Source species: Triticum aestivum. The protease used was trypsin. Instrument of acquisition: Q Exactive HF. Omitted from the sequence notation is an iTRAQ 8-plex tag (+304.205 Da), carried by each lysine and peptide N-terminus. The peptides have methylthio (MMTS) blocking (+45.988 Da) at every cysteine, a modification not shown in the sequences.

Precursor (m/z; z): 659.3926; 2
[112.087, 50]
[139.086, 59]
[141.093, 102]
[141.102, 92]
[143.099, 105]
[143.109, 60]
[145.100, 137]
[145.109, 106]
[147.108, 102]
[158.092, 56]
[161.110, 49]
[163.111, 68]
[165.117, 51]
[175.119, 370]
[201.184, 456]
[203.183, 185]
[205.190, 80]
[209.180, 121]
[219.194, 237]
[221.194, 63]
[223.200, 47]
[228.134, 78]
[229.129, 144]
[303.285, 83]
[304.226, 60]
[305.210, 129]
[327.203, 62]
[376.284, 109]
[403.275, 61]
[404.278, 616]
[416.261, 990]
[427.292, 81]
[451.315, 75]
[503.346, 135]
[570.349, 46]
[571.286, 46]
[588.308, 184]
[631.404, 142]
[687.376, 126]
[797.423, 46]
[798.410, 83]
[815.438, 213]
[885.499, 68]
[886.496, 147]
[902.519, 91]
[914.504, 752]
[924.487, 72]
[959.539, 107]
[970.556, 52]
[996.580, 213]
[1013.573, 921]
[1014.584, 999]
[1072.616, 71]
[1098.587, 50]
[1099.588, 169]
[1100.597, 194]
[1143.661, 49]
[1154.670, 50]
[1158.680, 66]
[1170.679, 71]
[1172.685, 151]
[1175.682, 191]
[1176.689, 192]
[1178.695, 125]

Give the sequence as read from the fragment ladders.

The precursor's neutral mass is 1316.771 Da, given m/z 659.3926 and charge 2+.

y series (read from the C-terminus; start 19.018, water plus a proton):
y1 175.119: +156.101 = R
y? 416.261: +241.142 = tentatively L/I + Q, order unknown
y? 588.308: +172.047 = tentatively D + G, order unknown
y? 687.376: +99.068 = V
y? 815.438: +128.062 = Q
y? 914.504: +99.066 = V
MH+ minus the last y ion: 403.27 = V with the terminal +304.21

b ions: N-terminus first, starting mass one proton (1.007):
b1 404.278: +403.271 = V with the terminal +304.21
b2 503.346: +99.068 = V
b3 631.404: +128.058 = Q
b? 902.519: +271.115 = tentatively D + R, order unknown
b? 959.539: +57.020 = G
b? 1072.616: +113.077 = L/I
b? 1143.661: +71.045 = A
From: last b ion; to: whole peptide (MH+ - H2O); difference: 156.11 = R

The steps fix VVQV<172.047>GLAR, where a mass stands for residues that they leave open. Leu and Ile weigh the same, so both are written L.

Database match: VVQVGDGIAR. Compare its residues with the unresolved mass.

Gap 172.047 -> GD (172.048)
The whole peptide comes to 1316.772 Da, against 1316.771 measured.

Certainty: almost certain, 99%
Ion assignments: 112.09 immonium R-NH3 | 158.09 y1-NH3 | 175.12 y1 | 228.13 internal-VQ | 229.13 y2-NH3 | 305.21 intact tag | 327.20 internal-VQV | 376.28 a1 | 404.28 b1 | 416.26 y4 | 503.35 b2 | 571.29 y6-NH3 | 588.31 y6 | 631.40 b3 | 687.38 y7 | 797.42 y8-H2O | 798.41 y8-NH3 | 815.44 y8 | 885.50 b6-NH3 | 902.52 b6 | 914.50 y9 | 959.54 b7 | 1072.62 b8 | 1143.66 b9